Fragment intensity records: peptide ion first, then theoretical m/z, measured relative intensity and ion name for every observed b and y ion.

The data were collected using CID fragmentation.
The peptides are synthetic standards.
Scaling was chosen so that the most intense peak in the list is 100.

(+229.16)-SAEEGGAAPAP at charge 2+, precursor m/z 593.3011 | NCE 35
(187.108 m/z, 2) <y2+>,
(284.160 m/z, 37) <y3+>,
(355.198 m/z, 7) <y4+>,
(540.278 m/z, 3) <y7+>,
(646.325 m/z, 1) <b4+>,
(703.346 m/z, 1) <b5+>,
(760.367 m/z, 1) <b6+>,
(831.405 m/z, 16) <b7+>,
(902.442 m/z, 100) <b8+>,
(1070.532 m/z, 30) <b10+>

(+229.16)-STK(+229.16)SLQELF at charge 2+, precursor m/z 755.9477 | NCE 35
(317.202 m/z, 1) <b1+>,
(418.250 m/z, 1) <b2+>,
(431.774 m/z, 2) <b4++>,
(488.316 m/z, 7) <b5++>,
(552.345 m/z, 26) <b6++>,
(616.866 m/z, 100) <b7++>,
(673.408 m/z, 47) <b8++>,
(775.508 m/z, 2) <b3+>,
(862.540 m/z, 2) <b4+>,
(975.624 m/z, 4) <b5+>,
(1093.646 m/z, 1) <y7+>,
(1103.682 m/z, 2) <b6+>,
(1194.693 m/z, 2) <y8+>,
(1232.725 m/z, 1) <b7+>

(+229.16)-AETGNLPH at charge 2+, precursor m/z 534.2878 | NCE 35
(156.077 m/z, 3) <y1+>,
(253.130 m/z, 36) <y2+>,
(301.207 m/z, 1) <b1+>,
(366.214 m/z, 2) <y3+>,
(430.250 m/z, 6) <b2+>,
(480.257 m/z, 31) <y4+>,
(588.319 m/z, 1) <b4+>,
(638.326 m/z, 2) <y6+>,
(702.362 m/z, 28) <b5+>,
(815.446 m/z, 100) <b6+>,
(912.499 m/z, 2) <b7+>

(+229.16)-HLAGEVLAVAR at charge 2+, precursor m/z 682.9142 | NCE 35
(246.156 m/z, 3) <y2+>,
(314.711 m/z, 1) <y6++>,
(345.224 m/z, 4) <y3+>,
(367.229 m/z, 57) <b1+>,
(369.211 m/z, 11) <b5++>,
(379.232 m/z, 2) <y7++>,
(416.262 m/z, 7) <y4+>,
(418.745 m/z, 36) <b6++>,
(475.287 m/z, 33) <b7++>,
(480.313 m/z, 43) <b2+>,
(510.806 m/z, 30) <b8++>,
(529.346 m/z, 7) <y5+>,
(551.350 m/z, 32) <b3+>,
(560.340 m/z, 4) <b9++>,
(595.858 m/z, 4) <b10++>,
(608.372 m/z, 9) <b4+>,
(628.414 m/z, 35) <y6+>,
(737.414 m/z, 27) <b5+>,
(757.457 m/z, 6) <y7+>,
(814.478 m/z, 50) <y8+>,
(836.483 m/z, 17) <b6+>,
(885.515 m/z, 100) <y9+>,
(949.567 m/z, 15) <b7+>,
(998.599 m/z, 98) <y10+>,
(1020.604 m/z, 17) <b8+>,
(1119.672 m/z, 14) <b9+>,
(1190.709 m/z, 18) <b10+>

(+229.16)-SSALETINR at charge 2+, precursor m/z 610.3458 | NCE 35
(175.119 m/z, 4) <y1+>,
(289.162 m/z, 6) <y2+>,
(317.202 m/z, 5) <b1+>,
(402.246 m/z, 3) <y3+>,
(404.234 m/z, 6) <b2+>,
(475.271 m/z, 10) <b3+>,
(503.294 m/z, 41) <y4+>,
(588.355 m/z, 100) <b4+>,
(632.336 m/z, 5) <y5+>,
(717.398 m/z, 41) <b5+>,
(745.420 m/z, 10) <y6+>,
(816.457 m/z, 11) <y7+>,
(818.446 m/z, 21) <b6+>,
(903.489 m/z, 13) <y8+>,
(931.530 m/z, 15) <b7+>,
(1045.573 m/z, 26) <b8+>

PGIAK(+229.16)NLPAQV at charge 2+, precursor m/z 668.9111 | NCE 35
(246.145 m/z, 5) <y2+>,
(268.166 m/z, 2) <b3+>,
(317.182 m/z, 1) <y3+>,
(339.203 m/z, 1) <b4+>,
(348.734 m/z, 3) <b5++>,
(414.235 m/z, 40) <y4+>,
(462.297 m/z, 9) <b7++>,
(510.824 m/z, 7) <b8++>,
(527.319 m/z, 5) <y5+>,
(546.342 m/z, 12) <b9++>,
(591.874 m/z, 2) <y9++>,
(610.372 m/z, 57) <b10++>,
(620.385 m/z, 5) <y10++>,
(641.362 m/z, 6) <y6+>,
(696.461 m/z, 11) <b5+>,
(810.503 m/z, 11) <b6+>,
(923.588 m/z, 100) <b7+>,
(998.620 m/z, 3) <y7+>,
(1069.657 m/z, 4) <y8+>,
(1091.677 m/z, 5) <b9+>,
(1182.741 m/z, 1) <y9+>

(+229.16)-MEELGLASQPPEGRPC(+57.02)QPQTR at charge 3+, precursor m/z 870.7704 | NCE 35
(276.167 m/z, 2) <y2+>,
(361.211 m/z, 15) <b1+>,
(395.187 m/z, 3) <y6++>,
(404.225 m/z, 1) <y3+>,
(443.714 m/z, 6) <y7++>,
(490.253 m/z, 32) <b2+>,
(501.278 m/z, 20) <y4+>,
(521.764 m/z, 2) <y8++>,
(550.275 m/z, 96) <y9++>,
(614.796 m/z, 3) <y10++>,
(619.296 m/z, 66) <b3+>,
(629.337 m/z, 9) <y5+>,
(663.323 m/z, 4) <y11++>,
(711.849 m/z, 90) <y12++>,
(732.380 m/z, 39) <b4+>,
(775.878 m/z, 12) <y13++>,
(789.367 m/z, 85) <y6+>,
(819.394 m/z, 36) <y14++>,
(854.913 m/z, 45) <y15++>,
(862.946 m/z, 34) <b14++>,
(886.420 m/z, 80) <y7+>,
(902.485 m/z, 53) <b6+>,
(911.472 m/z, 14) <b15++>,
(939.966 m/z, 87) <y17++>,
(973.523 m/z, 52) <b7+>,
(991.487 m/z, 7) <b16++>,
(996.508 m/z, 93) <y18++>,
(1042.521 m/z, 19) <y8+>,
(1055.517 m/z, 35) <b17++>,
(1060.555 m/z, 65) <b8+>,
(1061.029 m/z, 61) <y19++>,
(1099.542 m/z, 9) <y9+>,
(1104.043 m/z, 1) <b18++>,
(1125.550 m/z, 83) <y20++>,
(1168.072 m/z, 18) <b19++>,
(1188.613 m/z, 65) <b9+>,
(1218.596 m/z, 40) <b20++>,
(1228.585 m/z, 100) <y10+>,
(1285.666 m/z, 1) <b10+>,
(1325.638 m/z, 1) <y11+>,
(1382.719 m/z, 2) <b11+>,
(1422.691 m/z, 4) <y12+>,
(1511.761 m/z, 14) <b12+>,
(1568.783 m/z, 2) <b13+>

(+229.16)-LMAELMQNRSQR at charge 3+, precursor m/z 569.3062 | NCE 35
(175.119 m/z, 7) <y1+>,
(273.659 m/z, 2) <y4++>,
(303.178 m/z, 2) <y2+>,
(330.680 m/z, 1) <y5++>,
(343.254 m/z, 10) <b1+>,
(390.210 m/z, 10) <y3+>,
(394.710 m/z, 3) <y6++>,
(460.230 m/z, 4) <y7++>,
(474.295 m/z, 10) <b2+>,
(516.772 m/z, 100) <y8++>,
(545.332 m/z, 23) <b3+>,
(546.311 m/z, 10) <y4+>,
(581.293 m/z, 3) <y9++>,
(616.812 m/z, 6) <y10++>,
(658.854 m/z, 8) <b9++>,
(660.354 m/z, 2) <y5+>,
(674.374 m/z, 74) <b4+>,
(682.332 m/z, 28) <y11++>,
(702.370 m/z, 7) <b10++>,
(766.400 m/z, 49) <b11++>,
(787.459 m/z, 35) <b5+>,
(788.412 m/z, 18) <y6+>,
(918.499 m/z, 8) <b6+>,
(919.453 m/z, 4) <y7+>,
(1046.558 m/z, 2) <b7+>

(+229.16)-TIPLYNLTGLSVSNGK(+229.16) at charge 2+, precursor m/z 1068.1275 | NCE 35
(331.218 m/z, 16) <b1+>,
(376.276 m/z, 16) <y1+>,
(433.297 m/z, 12) <y2+>,
(444.302 m/z, 50) <b2+>,
(541.355 m/z, 5) <b3+>,
(547.340 m/z, 9) <y3+>,
(634.372 m/z, 31) <y4+>,
(654.439 m/z, 16) <b4+>,
(733.441 m/z, 11) <y5+>,
(817.502 m/z, 23) <b5+>,
(820.473 m/z, 41) <y6+>,
(846.480 m/z, 5) <y14++>,
(903.022 m/z, 23) <y15++>,
(931.545 m/z, 20) <b6+>,
(933.557 m/z, 11) <y7+>,
(990.578 m/z, 42) <y8+>,
(1044.629 m/z, 39) <b7+>,
(1091.626 m/z, 34) <y9+>,
(1145.677 m/z, 19) <b8+>,
(1202.698 m/z, 11) <b9+>,
(1204.710 m/z, 17) <y10+>,
(1315.782 m/z, 20) <b10+>,
(1318.753 m/z, 28) <y11+>,
(1402.814 m/z, 6) <b11+>,
(1481.816 m/z, 17) <y12+>,
(1501.883 m/z, 5) <b12+>,
(1588.915 m/z, 3) <b13+>,
(1594.900 m/z, 3) <y13+>,
(1691.953 m/z, 100) <y14+>,
(1702.958 m/z, 6) <b14+>,
(1759.979 m/z, 3) <b15+>,
(1805.037 m/z, 9) <y15+>

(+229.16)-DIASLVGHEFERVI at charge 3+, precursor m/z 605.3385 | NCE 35
(231.170 m/z, 4) <y2+>,
(345.197 m/z, 7) <b1+>,
(387.271 m/z, 12) <y3+>,
(458.281 m/z, 8) <b2+>,
(465.246 m/z, 53) <y7++>,
(493.756 m/z, 37) <y8++>,
(511.795 m/z, 48) <b8++>,
(516.314 m/z, 9) <y4+>,
(529.318 m/z, 100) <b3+>,
(543.291 m/z, 2) <y9++>,
(576.317 m/z, 88) <b9++>,
(616.350 m/z, 21) <b4+>,
(649.851 m/z, 2) <b10++>,
(663.382 m/z, 64) <y5+>,
(714.372 m/z, 10) <b11++>,
(729.434 m/z, 43) <b5+>,
(735.409 m/z, 1) <y13++>,
(792.425 m/z, 87) <y6+>,
(828.503 m/z, 39) <b6+>,
(841.957 m/z, 11) <b13++>,
(885.524 m/z, 58) <b7+>,
(929.484 m/z, 23) <y7+>,
(986.505 m/z, 26) <y8+>,
(1085.574 m/z, 8) <y9+>,
(1285.690 m/z, 2) <y11+>